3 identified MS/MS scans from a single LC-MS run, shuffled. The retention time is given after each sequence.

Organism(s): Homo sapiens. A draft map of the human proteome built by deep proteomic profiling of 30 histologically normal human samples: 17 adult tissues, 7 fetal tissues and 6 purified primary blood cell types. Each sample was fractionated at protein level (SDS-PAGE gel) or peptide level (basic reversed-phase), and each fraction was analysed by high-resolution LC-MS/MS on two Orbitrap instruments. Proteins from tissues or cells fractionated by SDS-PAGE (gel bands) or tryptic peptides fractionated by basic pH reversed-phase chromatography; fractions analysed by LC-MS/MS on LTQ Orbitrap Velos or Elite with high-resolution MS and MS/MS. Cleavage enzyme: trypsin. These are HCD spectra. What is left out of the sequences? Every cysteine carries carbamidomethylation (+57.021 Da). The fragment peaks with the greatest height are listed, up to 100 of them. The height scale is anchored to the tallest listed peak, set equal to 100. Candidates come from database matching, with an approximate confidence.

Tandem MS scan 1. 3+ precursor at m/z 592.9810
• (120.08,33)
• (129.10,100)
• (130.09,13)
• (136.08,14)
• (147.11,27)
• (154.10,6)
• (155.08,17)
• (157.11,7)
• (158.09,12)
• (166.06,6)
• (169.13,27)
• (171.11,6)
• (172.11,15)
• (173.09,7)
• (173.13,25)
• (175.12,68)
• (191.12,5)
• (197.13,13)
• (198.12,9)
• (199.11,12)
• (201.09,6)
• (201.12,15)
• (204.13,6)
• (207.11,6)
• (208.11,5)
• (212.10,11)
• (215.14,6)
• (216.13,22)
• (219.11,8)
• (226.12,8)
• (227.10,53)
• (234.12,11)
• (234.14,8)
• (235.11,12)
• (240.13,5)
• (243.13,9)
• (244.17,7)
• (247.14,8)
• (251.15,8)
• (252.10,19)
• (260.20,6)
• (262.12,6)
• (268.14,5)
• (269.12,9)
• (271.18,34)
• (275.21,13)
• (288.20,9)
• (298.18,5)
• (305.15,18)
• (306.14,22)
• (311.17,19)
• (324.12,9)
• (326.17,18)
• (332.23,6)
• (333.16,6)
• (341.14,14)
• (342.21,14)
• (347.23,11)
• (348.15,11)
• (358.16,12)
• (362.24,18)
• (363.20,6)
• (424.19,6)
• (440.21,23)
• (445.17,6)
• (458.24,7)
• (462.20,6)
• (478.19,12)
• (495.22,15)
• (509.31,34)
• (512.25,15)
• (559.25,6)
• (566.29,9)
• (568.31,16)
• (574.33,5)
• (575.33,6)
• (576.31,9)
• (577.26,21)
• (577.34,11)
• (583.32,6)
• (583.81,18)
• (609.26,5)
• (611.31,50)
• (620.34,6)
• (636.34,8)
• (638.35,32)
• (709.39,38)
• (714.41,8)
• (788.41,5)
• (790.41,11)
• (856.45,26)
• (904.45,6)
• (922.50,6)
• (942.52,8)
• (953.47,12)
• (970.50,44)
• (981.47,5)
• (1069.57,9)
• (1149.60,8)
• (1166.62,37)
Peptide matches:
#1 (+43.01)-KNPEVPVNFAEFSKK, probability 99%
Peak annotations: [(120.08, "imm(F)"), (129.10, "y1-H2O"), (130.09, "y1-NH3"), (147.11, "y1"), (172.11, "b1"), (268.14, "b2-H2O"), (269.12, "b2-NH3"), (275.21, "y2"), (311.17, "int. PVN"), (326.17, "int. PEV"), (333.16, "int. NFA"), (341.14, "int. NPE"), (348.15, "int. FAE"), (362.24, "y3"), (363.20, "int. FSK"), (440.21, "int. NPEV"), (458.24, "int. PVNF"), (462.20, "int. NFAE"), (495.22, "b4-NH3"), (509.31, "y4"), (512.25, "b4"), (583.32, "a5"), (583.81, "y10²⁺"), (611.31, "b5"), (620.34, "y5-H2O"), (636.34, "int. PEVPVN"), (638.35, "y5"), (709.39, "y6"), (790.41, "b7-NH3"), (856.45, "y7"), (904.45, "b8-NH3"), (953.47, "y8-NH3"), (970.50, "y8"), (1069.57, "y9"), (1166.62, "y10")]
Recorded at 40.5 min

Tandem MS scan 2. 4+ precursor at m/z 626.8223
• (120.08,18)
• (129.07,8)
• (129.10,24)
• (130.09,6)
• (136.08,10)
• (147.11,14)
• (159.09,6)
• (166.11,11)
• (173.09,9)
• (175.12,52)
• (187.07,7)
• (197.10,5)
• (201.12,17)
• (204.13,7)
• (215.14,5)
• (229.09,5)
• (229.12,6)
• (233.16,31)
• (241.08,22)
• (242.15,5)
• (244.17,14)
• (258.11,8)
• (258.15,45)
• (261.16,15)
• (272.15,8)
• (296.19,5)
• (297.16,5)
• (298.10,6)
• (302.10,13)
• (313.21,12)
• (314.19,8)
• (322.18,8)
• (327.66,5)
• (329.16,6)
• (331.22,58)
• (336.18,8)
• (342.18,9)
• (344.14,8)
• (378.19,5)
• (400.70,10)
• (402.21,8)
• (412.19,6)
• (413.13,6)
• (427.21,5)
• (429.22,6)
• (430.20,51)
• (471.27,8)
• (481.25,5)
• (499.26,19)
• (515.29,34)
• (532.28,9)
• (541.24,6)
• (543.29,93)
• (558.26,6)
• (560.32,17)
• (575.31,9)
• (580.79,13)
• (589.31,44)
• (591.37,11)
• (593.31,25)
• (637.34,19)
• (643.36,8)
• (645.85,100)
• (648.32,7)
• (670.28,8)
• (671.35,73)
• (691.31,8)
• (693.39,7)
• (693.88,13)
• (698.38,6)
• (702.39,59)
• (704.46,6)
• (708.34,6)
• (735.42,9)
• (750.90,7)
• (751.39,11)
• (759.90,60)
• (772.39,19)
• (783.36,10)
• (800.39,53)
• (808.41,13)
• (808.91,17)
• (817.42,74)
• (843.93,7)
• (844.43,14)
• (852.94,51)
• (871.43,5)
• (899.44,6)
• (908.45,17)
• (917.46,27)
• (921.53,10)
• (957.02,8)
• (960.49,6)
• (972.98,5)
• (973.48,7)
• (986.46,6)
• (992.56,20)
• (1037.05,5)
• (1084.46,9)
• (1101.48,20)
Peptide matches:
#1 GRDTLQEAN(+0.98)DILNNLKDFDRR, probability 90%
Peak annotations: [(120.08, "imm(F)"), (166.11, "y2²⁺"), (175.12, "y1"), (187.07, "int. AN(+0.98)"), (197.10, "b2-NH3"), (201.12, "int. DI-CO"), (215.14, "int. TL"), (229.09, "int. NN"), (229.12, "int. DI"), (242.15, "int. LQ"), (258.11, "int. QE"), (272.15, "b5²⁺"), (297.16, "y4²⁺"), (302.10, "int. AN(+0.98)D"), (313.21, "y2-H2O"), (314.19, "y2-NH3"), (327.66, "b6-NH3²⁺"), (329.16, "b3"), (331.22, "y2"), (336.18, "b6²⁺"), (342.18, "int. LNN"), (344.14, "int. N(+0.98)DI"), (400.70, "b7²⁺"), (402.21, "a4"), (412.19, "b4-H2O"), (427.21, "b8-H2O²⁺"), (429.22, "y3-NH3"), (430.20, "b4"), (515.29, "a5"), (532.28, "y8²⁺"), (543.29, "b5"), (575.31, "y4-H2O"), (580.79, "y9-NH3²⁺"), (589.31, "y9²⁺"), (593.31, "y4"), (637.34, "y10-NH3²⁺"), (645.85, "y10²⁺"), (671.35, "b6"), (691.31, "y5-NH3"), (693.39, "y11-H2O²⁺"), (693.88, "y11-NH3²⁺"), (702.39, "y11²⁺"), (708.34, "y5"), (750.90, "y12-H2O²⁺"), (751.39, "y12-NH3²⁺"), (759.90, "y12²⁺"), (772.39, "a7"), (783.36, "b7-NH3"), (800.39, "b7"), (808.41, "y13-H2O²⁺"), (808.91, "y13-NH3²⁺"), (817.42, "y13²⁺"), (843.93, "y14-H2O²⁺"), (844.43, "y14-NH3²⁺"), (852.94, "y14²⁺"), (871.43, "b8"), (908.45, "y15-H2O²⁺"), (917.46, "y15²⁺"), (986.46, "b9"), (1084.46, "b10-NH3"), (1101.48, "b10")]
Recorded at 56.5 min

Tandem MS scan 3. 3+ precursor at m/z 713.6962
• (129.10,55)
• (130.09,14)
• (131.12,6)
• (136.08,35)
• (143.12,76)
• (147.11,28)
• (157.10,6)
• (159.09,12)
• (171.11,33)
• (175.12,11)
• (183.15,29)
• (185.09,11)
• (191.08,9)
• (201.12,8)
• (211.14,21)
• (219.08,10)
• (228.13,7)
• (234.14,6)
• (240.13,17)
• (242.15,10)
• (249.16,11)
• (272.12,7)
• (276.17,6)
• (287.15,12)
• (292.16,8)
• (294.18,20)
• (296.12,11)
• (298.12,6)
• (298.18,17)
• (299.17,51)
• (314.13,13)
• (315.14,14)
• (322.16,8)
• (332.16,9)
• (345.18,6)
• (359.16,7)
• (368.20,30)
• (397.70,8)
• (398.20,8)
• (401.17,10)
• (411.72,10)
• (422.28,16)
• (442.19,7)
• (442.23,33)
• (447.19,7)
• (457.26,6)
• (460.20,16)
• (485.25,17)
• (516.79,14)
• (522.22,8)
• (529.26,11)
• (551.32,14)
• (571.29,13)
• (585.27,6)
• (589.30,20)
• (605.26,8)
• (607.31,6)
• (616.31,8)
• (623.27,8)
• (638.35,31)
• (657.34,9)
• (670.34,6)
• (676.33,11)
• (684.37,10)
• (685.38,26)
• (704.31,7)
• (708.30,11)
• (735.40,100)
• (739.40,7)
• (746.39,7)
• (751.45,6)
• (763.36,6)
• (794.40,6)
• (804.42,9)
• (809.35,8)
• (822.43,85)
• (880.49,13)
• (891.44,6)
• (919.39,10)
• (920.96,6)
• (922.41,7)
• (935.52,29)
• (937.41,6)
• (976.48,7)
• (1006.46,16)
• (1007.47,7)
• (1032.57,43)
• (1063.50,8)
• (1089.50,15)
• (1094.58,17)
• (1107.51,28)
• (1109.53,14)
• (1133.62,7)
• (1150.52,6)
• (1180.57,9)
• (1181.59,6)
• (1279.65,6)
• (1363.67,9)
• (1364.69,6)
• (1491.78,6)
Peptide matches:
#1 AVQWYKDDTPLSPSEKFK, probability 99%
Peak annotations: [(129.10, "y1-H2O"), (130.09, "y1-NH3"), (136.08, "imm(Y)"), (143.12, "a2"), (147.11, "y1"), (157.10, "int. SP-CO"), (159.09, "imm(W)"), (171.11, "b2"), (183.15, "int. PL-CO"), (185.09, "int. SP"), (201.12, "int. LS"), (211.14, "int. PL"), (228.13, "int. VQ"), (272.12, "int. SPS"), (276.17, "y2-H2O"), (287.15, "int. QW-CO"), (292.16, "int. YK"), (294.18, "y2"), (296.12, "int. DTP-H2O"), (298.18, "int. PLS"), (299.17, "b3"), (314.13, "int. DTP"), (315.14, "int. QW"), (345.18, "int. SEK"), (359.16, "int. KDD"), (368.20, "y6²⁺"), (401.17, "int. SPSE"), (411.72, "y7²⁺"), (422.28, "y3"), (442.23, "int. PSEK"), (457.26, "a4"), (460.20, "int. KDDT"), (485.25, "b4"), (516.79, "y9²⁺"), (522.22, "int. YKDD"), (551.32, "y4"), (589.30, "int. PSEKF"), (616.31, "y11-NH3²⁺"), (638.35, "y5"), (735.40, "y6"), (746.39, "y13²⁺"), (804.42, "y7-H2O"), (822.43, "y7"), (920.96, "y15²⁺"), (935.52, "y8"), (1006.46, "b8"), (1032.57, "y9"), (1089.50, "b9-H2O"), (1107.51, "b9"), (1133.62, "y10"), (1363.67, "y12")]
Recorded at 36.4 min